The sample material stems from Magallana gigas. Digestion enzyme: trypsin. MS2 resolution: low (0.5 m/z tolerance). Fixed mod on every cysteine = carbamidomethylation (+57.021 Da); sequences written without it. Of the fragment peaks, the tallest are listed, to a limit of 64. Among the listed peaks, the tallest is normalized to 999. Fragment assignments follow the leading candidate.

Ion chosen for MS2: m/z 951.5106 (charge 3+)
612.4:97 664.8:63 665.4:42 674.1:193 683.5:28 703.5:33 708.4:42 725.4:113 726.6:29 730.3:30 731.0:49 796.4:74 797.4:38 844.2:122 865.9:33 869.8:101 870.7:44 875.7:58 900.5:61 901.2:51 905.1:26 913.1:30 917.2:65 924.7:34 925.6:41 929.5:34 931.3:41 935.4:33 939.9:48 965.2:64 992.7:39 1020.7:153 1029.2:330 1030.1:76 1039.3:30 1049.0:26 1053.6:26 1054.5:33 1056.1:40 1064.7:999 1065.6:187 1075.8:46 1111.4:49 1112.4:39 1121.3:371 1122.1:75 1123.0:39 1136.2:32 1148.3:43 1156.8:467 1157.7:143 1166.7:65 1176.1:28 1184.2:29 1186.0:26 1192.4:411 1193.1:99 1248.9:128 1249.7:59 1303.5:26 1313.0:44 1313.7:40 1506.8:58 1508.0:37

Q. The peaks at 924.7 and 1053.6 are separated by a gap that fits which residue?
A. Gap of 128.9 observed, consistent with residue mass 129.0 for glutamate (E).

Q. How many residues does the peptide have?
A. Residue count: 25.

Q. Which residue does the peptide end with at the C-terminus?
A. It is arginine (R).

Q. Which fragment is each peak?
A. 612.4 -> b6, 674.1 -> y11^2, 703.5 -> y6, 708.4 -> b7-NH3, 725.4 -> b7, 730.3 -> y12^2, 796.4 -> b8, 797.4 -> b8 iso1, 844.2 -> y14^2, 869.8 -> y23-H2O^3 or y23-NH3^3, 924.7 -> b9, 1029.2 -> y17^2, 1053.6 -> b10, 1054.5 -> y9, 1064.7 -> y18^2, 1121.3 -> y19^2, 1156.8 -> y20^2, 1166.7 -> b11, 1192.4 -> y21^2, 1248.9 -> y22^2, 1506.8 -> b14

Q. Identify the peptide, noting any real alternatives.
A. VEQIAAIAQELNLLEYHDVLTVNTR
Match probability: 99%